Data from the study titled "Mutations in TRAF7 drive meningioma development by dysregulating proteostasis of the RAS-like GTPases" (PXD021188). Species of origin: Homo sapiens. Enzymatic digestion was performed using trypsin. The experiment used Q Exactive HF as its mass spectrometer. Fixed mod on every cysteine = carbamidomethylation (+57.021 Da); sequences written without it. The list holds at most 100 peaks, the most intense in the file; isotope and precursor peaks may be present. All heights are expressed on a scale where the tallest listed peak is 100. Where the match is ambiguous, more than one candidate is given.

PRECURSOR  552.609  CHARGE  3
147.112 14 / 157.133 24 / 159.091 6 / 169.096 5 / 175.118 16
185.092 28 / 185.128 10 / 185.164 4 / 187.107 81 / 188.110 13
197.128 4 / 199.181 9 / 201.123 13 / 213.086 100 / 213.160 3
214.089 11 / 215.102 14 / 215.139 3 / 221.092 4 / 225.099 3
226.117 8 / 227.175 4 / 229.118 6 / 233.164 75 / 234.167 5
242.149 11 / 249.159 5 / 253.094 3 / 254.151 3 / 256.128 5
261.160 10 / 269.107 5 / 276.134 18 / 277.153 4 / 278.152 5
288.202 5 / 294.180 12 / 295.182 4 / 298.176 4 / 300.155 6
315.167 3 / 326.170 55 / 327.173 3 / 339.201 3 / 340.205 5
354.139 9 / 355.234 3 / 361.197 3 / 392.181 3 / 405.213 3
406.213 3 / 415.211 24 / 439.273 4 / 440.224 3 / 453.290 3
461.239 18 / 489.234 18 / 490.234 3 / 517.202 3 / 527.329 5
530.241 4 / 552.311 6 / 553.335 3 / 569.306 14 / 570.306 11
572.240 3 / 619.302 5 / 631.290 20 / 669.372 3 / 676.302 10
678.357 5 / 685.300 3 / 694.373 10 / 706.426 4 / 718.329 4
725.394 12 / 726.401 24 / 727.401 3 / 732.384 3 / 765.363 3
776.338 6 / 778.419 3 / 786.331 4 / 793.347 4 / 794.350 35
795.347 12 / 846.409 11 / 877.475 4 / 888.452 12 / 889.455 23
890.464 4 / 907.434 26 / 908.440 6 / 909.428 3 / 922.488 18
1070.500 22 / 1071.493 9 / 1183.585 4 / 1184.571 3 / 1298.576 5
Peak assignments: y1 +K = 147.112 | y2 +M = 278.152 | y3 +H = 415.211 | y4 +D = 530.241 | y5 +T = 631.290 | y6 +Y = 794.350 | y7 +I = 907.434 | y8 +Y = 1070.500 | y9 +I = 1183.585 | b2 +FI = 261.160 | y6-H2O = 776.338 | b3-H2O = 340.205 | a2 = 233.164 | int. IPD = 326.170 | int. TDH = 354.139 | int. DIY = 392.181 | int. PDIY = 489.234 | int. YTDH = 517.202 | a2 M+1 = 234.167 | int. IPD M+1 = 327.173 | int. PDIY M+1 = 490.234 | y6 M+1 = 795.347 | y7 M+1 = 908.440
Sequences that fit:
* FIPDIYIYTDHMK, probability 99%
Chemical formula: C79H114N16O21S
Monoisotopic mass: 1654.8065 Da
Explained intensity: 33%
Cleavages seen: 10 of 12
From protein: RNA 3'-terminal phosphate cyclase-like protein (RCL1, Q9Y2P8)
Position in protein: 219-231
Species: Homo sapiens
Observed mass: 1654.805 Da